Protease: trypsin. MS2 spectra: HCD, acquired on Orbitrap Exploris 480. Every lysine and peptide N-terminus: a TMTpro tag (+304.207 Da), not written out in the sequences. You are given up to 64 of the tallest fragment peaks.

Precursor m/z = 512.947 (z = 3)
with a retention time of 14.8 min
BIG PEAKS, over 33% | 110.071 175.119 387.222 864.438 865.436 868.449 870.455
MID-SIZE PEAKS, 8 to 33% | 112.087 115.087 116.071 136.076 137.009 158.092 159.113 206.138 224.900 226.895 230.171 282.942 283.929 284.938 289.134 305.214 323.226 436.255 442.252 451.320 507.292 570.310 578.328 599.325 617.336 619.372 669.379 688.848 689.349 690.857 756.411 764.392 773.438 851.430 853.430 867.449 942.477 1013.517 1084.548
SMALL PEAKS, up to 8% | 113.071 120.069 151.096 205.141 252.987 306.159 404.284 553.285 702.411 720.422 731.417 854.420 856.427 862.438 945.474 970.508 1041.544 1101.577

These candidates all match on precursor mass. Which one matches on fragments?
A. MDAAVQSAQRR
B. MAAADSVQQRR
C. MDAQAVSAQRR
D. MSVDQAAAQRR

Option B.

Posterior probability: 99%
Assignments: 112.087 (immonium R-17); 158.092 (y1-17); 175.119 (y1); 305.214 (whole tag); 387.222 (y6(2+)); 436.255 (b1); 442.252 (y3-17); 507.292 (b2); 570.310 (y4-17); 578.328 (b3); 669.379 (y5-17); 756.411 (y6-17); 764.392 (b5); 773.438 (y6); 851.430 (b6); 870.455 (y7-18); 942.477 (y8-17); 1013.517 (y9-17); 1084.548 (y10-17); 1101.577 (y10)